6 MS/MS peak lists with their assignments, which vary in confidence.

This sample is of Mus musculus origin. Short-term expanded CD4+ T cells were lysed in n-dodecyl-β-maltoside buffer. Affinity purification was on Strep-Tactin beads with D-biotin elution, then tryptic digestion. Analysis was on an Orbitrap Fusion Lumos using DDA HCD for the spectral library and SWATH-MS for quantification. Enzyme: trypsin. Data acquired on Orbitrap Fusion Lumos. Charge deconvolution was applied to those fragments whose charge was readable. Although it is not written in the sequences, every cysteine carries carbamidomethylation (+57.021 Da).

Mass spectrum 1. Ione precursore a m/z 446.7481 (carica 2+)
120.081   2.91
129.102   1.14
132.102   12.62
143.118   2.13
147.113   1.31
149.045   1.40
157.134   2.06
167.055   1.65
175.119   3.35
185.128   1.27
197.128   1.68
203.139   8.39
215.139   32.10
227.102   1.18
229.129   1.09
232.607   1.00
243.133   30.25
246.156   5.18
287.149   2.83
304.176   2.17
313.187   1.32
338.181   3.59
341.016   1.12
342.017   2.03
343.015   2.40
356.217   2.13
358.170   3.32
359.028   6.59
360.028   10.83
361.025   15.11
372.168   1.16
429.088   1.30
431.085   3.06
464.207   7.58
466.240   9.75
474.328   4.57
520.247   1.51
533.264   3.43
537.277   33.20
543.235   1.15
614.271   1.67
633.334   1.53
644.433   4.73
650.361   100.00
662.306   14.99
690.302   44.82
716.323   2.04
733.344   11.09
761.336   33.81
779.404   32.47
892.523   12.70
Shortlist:
1. LELAQYR, probability 0.95
Modifications: none
Chemical formula: C40H65N11O12
Backbone bonds with an ion: 6 of 6
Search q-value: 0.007
Fragment matches: 157.134 [int(LA-CO)], 175.119 [y(1)], 185.128 [int(LA)], 215.139 [a(2)], 243.133 [b(2)], 313.187 [int(LAQ)], 338.181 [y(2)], 356.217 [b(3)], 466.240 [y(3)], 520.247 [y(4)-NH3], 537.277 [y(4)], 633.334 [y(5)-NH3], 650.361 [y(5)], 779.404 [y(6)]

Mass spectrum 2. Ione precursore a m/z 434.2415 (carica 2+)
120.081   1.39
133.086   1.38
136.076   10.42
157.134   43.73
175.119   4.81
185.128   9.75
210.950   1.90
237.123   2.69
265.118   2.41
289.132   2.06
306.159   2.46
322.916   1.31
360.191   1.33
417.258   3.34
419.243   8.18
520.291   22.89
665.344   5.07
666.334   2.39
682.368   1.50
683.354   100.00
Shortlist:
1. AIYTIMR, probability 0.90
Modifications: none
Chemical formula: C39H66N10O10S
Backbone bonds with an ion: 5 of 6
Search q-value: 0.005
Fragment matches: 136.076 [Y immonium], 157.134 [a(2)], 175.119 [y(1)], 185.128 [b(2)], 237.123 [int(YT-CO)], 265.118 [int(YT)], 289.132 [y(2)-NH3], 306.159 [y(2)], 419.243 [y(3)], 520.291 [y(4)], 665.344 [y(5)-H2O], 683.354 [y(5)]

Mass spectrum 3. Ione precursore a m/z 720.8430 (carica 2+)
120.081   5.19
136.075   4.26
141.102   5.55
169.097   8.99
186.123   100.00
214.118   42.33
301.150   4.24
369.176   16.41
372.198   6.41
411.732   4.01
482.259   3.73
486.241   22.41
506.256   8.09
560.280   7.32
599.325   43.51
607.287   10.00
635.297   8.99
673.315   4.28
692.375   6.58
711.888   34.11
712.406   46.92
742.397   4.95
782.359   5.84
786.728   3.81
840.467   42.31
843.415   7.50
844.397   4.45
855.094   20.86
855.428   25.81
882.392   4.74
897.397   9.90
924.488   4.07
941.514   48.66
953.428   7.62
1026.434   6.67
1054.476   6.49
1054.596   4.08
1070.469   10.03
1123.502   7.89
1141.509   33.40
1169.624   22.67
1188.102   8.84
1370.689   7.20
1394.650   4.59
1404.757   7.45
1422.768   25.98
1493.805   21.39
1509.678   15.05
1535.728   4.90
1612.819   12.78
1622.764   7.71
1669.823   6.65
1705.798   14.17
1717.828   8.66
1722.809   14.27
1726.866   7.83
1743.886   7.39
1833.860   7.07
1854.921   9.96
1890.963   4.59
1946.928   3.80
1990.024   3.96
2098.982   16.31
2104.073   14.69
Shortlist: no confident match

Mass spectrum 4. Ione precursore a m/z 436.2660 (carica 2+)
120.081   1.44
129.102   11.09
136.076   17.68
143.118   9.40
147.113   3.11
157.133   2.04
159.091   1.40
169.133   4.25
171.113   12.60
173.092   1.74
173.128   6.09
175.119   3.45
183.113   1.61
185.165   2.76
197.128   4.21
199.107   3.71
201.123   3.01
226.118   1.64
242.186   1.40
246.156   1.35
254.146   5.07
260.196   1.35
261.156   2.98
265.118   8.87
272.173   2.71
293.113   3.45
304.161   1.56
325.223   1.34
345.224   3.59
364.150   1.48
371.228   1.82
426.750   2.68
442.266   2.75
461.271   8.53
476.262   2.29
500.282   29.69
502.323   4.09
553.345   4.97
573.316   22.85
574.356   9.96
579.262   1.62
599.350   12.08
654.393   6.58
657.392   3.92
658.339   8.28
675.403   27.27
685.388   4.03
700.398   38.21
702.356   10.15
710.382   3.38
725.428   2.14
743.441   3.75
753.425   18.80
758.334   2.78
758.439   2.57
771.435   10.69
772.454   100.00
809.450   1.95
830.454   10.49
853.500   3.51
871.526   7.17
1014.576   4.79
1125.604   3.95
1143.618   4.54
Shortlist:
1. VPTISINK, probability 0.95
Modifications: none
Chemical formula: C39H70N10O12
Backbone bonds with an ion: 6 of 7
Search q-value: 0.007
Fragment matches: 129.102 [y(1)-H2O], 147.113 [y(1)], 169.133 [a(2)], 197.128 [b(2)], 261.156 [y(2)], 461.271 [y(4)], 574.356 [y(5)], 657.392 [y(6)-H2O], 675.403 [y(6)], 772.454 [y(7)], 871.526 [p]

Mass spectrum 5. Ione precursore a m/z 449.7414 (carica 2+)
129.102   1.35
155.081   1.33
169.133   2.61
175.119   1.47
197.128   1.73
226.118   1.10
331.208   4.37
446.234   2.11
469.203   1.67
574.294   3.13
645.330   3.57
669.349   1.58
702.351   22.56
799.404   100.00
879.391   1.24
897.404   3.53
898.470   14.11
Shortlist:
1. VPGAQDGVR, probability 0.99
Modifications: none
Chemical formula: C37H63N13O13
Backbone bonds with an ion: 7 of 8
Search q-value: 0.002
Fragment matches: 155.081 [int(PG)], 169.133 [a(2)], 175.119 [y(1)], 197.128 [b(2)], 226.118 [int(PGA)], 331.208 [y(3)], 446.234 [y(4)], 469.203 [int(PGAQD)], 574.294 [y(5)], 645.330 [y(6)], 702.351 [y(7)], 799.404 [y(8)], 898.470 [p]

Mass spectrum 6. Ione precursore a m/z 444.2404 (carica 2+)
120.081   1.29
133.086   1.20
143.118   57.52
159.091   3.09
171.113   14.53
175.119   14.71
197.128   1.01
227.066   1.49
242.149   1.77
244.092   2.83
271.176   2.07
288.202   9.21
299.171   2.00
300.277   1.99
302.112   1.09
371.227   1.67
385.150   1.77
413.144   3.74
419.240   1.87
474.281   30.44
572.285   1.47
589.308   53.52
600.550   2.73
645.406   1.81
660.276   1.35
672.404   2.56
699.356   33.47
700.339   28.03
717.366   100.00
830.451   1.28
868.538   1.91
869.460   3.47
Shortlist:
1. GLQDWLR, probability 0.98
Modifications: none
Chemical formula: C40H62N12O11
Backbone bonds with an ion: 6 of 6
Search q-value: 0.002
Fragment matches: 143.118 [a(2)], 159.091 [W immonium], 171.113 [b(2)], 175.119 [y(1)], 242.149 [int(LQ)], 244.092 [int(QD)], 271.176 [a(3)], 288.202 [y(2)], 299.171 [b(3)], 302.112 [int(DW)], 474.281 [y(3)], 572.285 [y(4)-NH3], 589.308 [y(4)], 699.356 [y(5)-H2O], 700.339 [y(5)-NH3], 717.366 [y(5)], 830.451 [y(6)]